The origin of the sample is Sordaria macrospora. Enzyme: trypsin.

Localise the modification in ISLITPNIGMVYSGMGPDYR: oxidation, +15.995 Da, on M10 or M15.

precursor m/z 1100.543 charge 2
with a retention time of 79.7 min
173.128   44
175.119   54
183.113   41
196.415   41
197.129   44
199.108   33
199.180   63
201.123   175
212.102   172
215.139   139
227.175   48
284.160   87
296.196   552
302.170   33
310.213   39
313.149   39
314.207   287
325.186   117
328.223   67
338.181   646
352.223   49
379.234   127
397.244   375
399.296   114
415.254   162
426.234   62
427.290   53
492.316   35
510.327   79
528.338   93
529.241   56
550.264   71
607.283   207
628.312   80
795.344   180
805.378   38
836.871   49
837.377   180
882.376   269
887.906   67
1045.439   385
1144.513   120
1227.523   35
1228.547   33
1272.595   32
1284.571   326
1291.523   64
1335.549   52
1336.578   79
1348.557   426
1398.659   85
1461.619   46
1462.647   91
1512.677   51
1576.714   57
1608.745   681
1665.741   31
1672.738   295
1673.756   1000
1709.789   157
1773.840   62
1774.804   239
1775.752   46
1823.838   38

Compatible with y7+ at 795.344, y8+ at 882.376 and y9+ at 1045.439: M10. Not compatible: M15. The modified residue is M10: ISLITPNIGM[Oxidation]VYSGMGPDYR.

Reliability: 99%
What each peak is:
y1+ 175.119
y2+ 338.181
y4+ 550.264
y5+ 607.283
y7+ 795.344
y8+ 882.376
y9+ 1045.439
y10+ 1144.513
y12+ 1348.557
y15+ 1672.738
y15++ 836.871
b2+ 201.123
b3+ 314.207
b4+ 427.290
b5+ 528.338
y12-CH4SO+ 1284.571
y15-CH4SO+ 1608.745
y16-CH4SO+ 1709.789
b2-H2O+ 183.113
b3-H2O+ 296.196
b5-H2O+ 510.327
a2+ 173.128
a4+ 399.296
IT-H2O internal 197.129
TP internal 199.108
LI-CO internal 199.180
PN internal 212.102
IT internal 215.139
LI internal 227.175
LIT-H2O internal 310.213
TPN internal 313.149
PNI internal 325.186
LIT internal 328.223
SLIT internal 415.254
ITPN internal 426.234
PNIGM[Oxidation] internal 529.241
PNIGM[Oxidation]V internal 628.312